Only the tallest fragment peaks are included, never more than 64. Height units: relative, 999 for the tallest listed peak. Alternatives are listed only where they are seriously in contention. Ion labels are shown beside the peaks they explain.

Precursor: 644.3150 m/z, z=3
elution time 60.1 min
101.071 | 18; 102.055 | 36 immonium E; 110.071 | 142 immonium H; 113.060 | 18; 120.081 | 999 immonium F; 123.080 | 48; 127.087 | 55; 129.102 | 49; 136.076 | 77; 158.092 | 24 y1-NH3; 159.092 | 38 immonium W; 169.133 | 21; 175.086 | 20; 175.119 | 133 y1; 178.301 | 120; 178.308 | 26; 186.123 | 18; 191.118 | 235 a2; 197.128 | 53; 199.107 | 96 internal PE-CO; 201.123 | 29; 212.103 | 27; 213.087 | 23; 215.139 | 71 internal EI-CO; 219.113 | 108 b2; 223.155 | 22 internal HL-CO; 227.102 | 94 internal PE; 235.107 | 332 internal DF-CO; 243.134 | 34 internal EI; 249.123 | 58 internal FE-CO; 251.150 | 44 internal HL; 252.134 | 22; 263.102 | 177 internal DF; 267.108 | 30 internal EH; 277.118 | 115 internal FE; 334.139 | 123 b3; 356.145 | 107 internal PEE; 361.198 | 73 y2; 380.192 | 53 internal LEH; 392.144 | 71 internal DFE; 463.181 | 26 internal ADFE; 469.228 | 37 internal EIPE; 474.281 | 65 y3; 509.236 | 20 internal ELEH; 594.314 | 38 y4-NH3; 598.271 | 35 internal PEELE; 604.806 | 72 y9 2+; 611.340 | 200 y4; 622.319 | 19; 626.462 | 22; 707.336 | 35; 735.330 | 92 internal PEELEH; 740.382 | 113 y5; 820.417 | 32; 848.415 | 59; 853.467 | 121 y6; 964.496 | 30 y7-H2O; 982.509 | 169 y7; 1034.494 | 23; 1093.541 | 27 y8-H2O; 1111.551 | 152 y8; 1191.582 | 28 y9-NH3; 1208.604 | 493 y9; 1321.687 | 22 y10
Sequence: FADFEIPEELEHLWR, near certain
Chemical formula: C91H127N21O26; Monoisotopic mass: 1929.9261 Da; Precursor error: -1.5 ppm; Bonds covered: 12 of 14; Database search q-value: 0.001; Protein match: CLIC N-terminal domain-containing protein (O3P69_008440, A0AAW0SLK4); Location: 256-270; Taxon: Scylla paramamosain

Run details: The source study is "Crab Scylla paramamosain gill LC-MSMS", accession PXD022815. The sample comes from Scylla paramamosain. Enzyme used for proteolysis: trypsin. Setup: Orbitrap Fusion Lumos, HCD.